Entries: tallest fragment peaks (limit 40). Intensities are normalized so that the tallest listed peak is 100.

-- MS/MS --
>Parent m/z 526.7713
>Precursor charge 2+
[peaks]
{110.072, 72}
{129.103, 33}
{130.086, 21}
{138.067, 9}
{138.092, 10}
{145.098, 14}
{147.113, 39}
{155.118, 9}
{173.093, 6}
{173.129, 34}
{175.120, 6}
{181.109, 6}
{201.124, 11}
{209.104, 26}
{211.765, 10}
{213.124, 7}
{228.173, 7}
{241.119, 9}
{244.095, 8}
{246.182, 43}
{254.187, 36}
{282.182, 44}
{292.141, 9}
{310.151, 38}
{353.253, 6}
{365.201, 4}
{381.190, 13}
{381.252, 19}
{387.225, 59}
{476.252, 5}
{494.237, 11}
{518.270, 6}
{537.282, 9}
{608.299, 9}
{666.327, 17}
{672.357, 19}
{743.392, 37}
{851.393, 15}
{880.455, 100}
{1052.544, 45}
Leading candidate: TAHAGVEPE[Methyl]K (confidence 90%)
PTMs: methylation on E9 | Formula: C45H73N13O16 | Calculated mass: 1051.5298 Da | Intensity explained: 66% | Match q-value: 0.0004 | Taxon: Bacillus subtilis | Measured neutral mass: 1051.528 Da | Order not fixed by the main ion series: G5-V6, P8-E9
Fragment matches: 147.113 = y1, 387.225 = y3, 672.357 = y6, 743.392 = y7, 880.455 = y8, 476.252 = y9++, 173.093 = b2, 310.151 = b3, 381.190 = b4, 537.282 = b6, 666.327 = b7, 129.103 = y1-H2O, 130.086 = y1-NH3, 292.141 = b3-H2O, 145.098 = a2, 1052.544 = precursor, 181.109 = int(AH-CO), 209.104 = int(AH), 213.124 = int(PE[Methyl]-CO), 241.119 = int(PE[Methyl]), 110.072 = immonium H

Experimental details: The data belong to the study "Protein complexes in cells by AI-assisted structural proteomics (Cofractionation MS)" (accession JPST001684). Origin (species): Bacillus subtilis subsp. subtilis str. 168. Experimental condition: strain: 168. The peptides come from proteins digested with trypsin. Source instrument: Q Exactive.